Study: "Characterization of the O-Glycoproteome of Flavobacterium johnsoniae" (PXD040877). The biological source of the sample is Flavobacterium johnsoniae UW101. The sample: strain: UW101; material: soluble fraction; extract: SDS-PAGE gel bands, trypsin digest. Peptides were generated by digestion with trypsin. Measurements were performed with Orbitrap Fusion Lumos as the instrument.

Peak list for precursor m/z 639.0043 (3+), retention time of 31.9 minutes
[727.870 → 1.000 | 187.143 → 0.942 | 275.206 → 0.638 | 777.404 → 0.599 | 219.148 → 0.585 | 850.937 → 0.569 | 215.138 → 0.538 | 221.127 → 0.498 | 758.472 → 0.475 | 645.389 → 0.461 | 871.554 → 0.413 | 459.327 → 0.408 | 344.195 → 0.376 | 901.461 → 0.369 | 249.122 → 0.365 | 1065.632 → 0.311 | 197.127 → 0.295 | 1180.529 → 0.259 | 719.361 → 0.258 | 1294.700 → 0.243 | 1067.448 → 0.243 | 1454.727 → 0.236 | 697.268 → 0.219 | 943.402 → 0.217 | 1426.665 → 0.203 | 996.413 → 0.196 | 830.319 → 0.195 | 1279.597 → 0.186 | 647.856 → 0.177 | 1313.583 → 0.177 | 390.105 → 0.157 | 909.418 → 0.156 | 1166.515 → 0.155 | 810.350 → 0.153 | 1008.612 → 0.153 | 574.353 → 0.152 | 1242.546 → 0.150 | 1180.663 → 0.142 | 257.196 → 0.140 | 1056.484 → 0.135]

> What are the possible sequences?
ITFVC(+57.02)NDGHLIADAIKK, probability 99%

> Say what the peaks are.
275.206 y2, 459.327 y4, 574.353 y5, 645.389 y6, 758.472 y7, 871.554 y8, 1008.612 y9, 1065.632 y10, 1180.663 y11, 1294.700 y12, 647.856 y12^2+, 1454.727 y13, 727.870 y13^2+, 777.404 y14^2+, 850.937 y15^2+, 901.461 y16^2+, 215.138 b2, 257.196 y2-H2O, 719.361 y13-NH3^2+, 197.127 b2-H2O, 344.195 b3-H2O, 187.143 a2, 221.127 int(TF-CO), 249.122 int(TF), 390.105 int(C(+57.02)ND)